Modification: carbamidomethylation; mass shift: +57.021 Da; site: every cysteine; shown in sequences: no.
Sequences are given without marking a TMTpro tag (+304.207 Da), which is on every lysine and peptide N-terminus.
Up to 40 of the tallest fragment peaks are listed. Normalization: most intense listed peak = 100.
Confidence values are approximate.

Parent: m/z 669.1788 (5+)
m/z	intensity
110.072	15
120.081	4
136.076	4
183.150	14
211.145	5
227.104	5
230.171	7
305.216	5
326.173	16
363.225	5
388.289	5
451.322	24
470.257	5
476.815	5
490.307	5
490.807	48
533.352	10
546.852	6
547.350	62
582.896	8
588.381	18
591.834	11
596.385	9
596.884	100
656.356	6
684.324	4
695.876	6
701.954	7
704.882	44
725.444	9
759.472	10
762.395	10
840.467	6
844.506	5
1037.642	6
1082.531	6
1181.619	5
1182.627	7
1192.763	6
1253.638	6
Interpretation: KNEIVPIDSTLDPETLQDHHK - 0.99
Molecular formula: C129[13C]21H244N32[15N]6O46
Cleavages seen: 13 of 20
From protein: Nesprin-1 (Syne1, Q6ZWR6)
Protein positions: 8575-8595
Species: Mus musculus
Residues whose order the peaks leave open: K1-E3, P6-I7, S9-L11, T15-Q17
Ion assignments: y1 = 451.322; y2 = 588.381; y3 = 725.444; y3^2 = 363.225; y4 = 840.467; y7^2 = 591.834; y8^2 = 656.356; y9^2 = 704.882; y9^3 = 470.257; y10^2 = 762.395; b3^2 = 490.807; b4^2 = 547.350; b5 = 1192.763; b5^2 = 596.884; b7^2 = 701.954; b8^2 = 759.472; y9-H2O^2 = 695.876; b10-H2O^2 = 844.506; internal PI-CO = 183.150; internal PI = 211.145; internal PE = 227.104; internal PID = 326.173; internal PETLQD = 684.324; Imm-H = 110.072; tag ion = 305.216

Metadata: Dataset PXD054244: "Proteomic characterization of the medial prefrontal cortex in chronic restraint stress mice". Sample organism: Mus musculus. Sample conditions: material: medial prefrontal cortex. Digested with trypsin. Spectra from Orbitrap Fusion Lumos.